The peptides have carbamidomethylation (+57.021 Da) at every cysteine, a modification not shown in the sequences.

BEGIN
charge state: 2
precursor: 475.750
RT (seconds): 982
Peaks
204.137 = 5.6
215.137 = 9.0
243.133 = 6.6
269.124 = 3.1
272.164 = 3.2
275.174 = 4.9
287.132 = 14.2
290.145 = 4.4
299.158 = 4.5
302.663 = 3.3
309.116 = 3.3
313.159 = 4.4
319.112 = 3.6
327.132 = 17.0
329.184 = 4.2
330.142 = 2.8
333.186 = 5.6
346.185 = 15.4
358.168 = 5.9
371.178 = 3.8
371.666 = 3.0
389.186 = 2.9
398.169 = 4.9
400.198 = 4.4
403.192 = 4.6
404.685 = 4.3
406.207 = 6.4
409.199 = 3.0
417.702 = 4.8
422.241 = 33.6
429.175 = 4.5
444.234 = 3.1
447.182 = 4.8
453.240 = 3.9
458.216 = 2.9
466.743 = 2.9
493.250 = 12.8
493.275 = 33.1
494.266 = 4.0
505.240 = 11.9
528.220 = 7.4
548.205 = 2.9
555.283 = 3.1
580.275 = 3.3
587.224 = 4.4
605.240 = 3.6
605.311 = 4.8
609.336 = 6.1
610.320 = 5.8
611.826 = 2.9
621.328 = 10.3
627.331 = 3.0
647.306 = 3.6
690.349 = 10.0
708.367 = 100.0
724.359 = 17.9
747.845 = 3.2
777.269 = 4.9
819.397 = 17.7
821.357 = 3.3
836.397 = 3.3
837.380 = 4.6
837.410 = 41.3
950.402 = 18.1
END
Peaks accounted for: 204.137 is y2 +GK | 275.174 is y3 +A | 422.241 is y4 +F | 493.275 is y5 +A | 621.328 is y6 +Q | 708.367 is y7 +S | 837.410 is y8 +E | 243.133 is b2 +IE | 458.216 is b4 +SQ | 302.663 is y6-NH3 2+ | 690.349 is y7-H2O | 819.397 is y8-H2O | 215.137 is a2 | 466.743 is precursor-H2O 2+
Proposed sequence: IESQAFAGK
Confidence in the match: 99%
Molecular formula: C42H67N11O14 | Matched intensity: 50% | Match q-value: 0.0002 | Source protein: BolA protein (CCNA_03106, A0A0H3CAS4) | Location: 49-57 | Protein's organism: Caulobacter vibrioides | Measured neutral mass: 949.485 Da

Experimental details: The sample was taken from Caulobacter vibrioides NA1000. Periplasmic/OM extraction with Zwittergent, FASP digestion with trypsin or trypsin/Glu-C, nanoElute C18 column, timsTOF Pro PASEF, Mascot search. Protease: trypsin. The measurements were made on timsTOF Pro.